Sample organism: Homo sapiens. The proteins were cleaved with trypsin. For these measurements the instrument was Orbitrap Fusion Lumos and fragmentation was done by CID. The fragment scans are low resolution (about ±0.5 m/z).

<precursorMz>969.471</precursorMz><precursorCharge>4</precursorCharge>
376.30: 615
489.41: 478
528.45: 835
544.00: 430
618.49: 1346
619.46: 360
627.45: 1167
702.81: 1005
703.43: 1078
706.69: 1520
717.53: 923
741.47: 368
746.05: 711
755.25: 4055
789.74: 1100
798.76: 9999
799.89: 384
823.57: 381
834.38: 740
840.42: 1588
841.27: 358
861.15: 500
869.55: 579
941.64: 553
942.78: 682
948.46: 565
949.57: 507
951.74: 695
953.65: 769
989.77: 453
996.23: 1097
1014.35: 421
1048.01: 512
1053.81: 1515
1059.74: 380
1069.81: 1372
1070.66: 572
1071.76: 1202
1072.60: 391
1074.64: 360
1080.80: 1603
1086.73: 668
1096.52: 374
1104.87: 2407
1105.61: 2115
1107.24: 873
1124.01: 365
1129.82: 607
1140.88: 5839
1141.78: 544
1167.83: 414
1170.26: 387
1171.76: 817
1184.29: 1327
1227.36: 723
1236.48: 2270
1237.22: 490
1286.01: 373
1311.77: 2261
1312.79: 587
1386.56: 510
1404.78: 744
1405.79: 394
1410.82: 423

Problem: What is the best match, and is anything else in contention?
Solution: [+229.1629]-C[+57.0215]FGFVTYSNVEEADAAM[+15.9949]AASPHAVDGNTVELK[+229.1629]
P(correct): 0.99

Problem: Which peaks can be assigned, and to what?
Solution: 376.30 = y1 | 489.41 = y2 | 618.49 = y3 | 717.53 = y4 | 989.77 = y7 | 706.69 = y11²⁺ | 755.25 = y12²⁺ | 798.76 = y13²⁺ | 869.55 = y15²⁺ | 1014.35 = y18²⁺ | 1071.76 = y19²⁺ | 1107.24 = y20²⁺ | 1171.76 = y21²⁺ | 1236.48 = y22²⁺ | 1286.01 = y23²⁺ | 741.47 = b4 | 840.42 = b5 | 941.64 = b6 | 1404.78 = b10 | 996.23 = b16²⁺ | 1069.81 = b17²⁺ | 1140.88 = b19²⁺ | 1184.29 = b20²⁺ | 1104.87 = y8 or b18²⁺ | 619.46 = y3 isotope | 841.27 = b5 isotope | 1405.79 = b10 isotope

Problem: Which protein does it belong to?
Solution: Heterogeneous nuclear ribonucleoprotein A0 (HNRNPA0, Q13151), residues 49 to 80.

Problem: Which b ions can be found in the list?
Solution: b4, b5, b6, b10, b16, b17, b19 and b20.

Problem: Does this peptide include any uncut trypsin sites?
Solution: No missed sites.

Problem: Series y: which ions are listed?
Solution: y1, y2, y3, y4, y7, y11, y12, y13, y15, y18, y19, y20, y21, y22 and y23.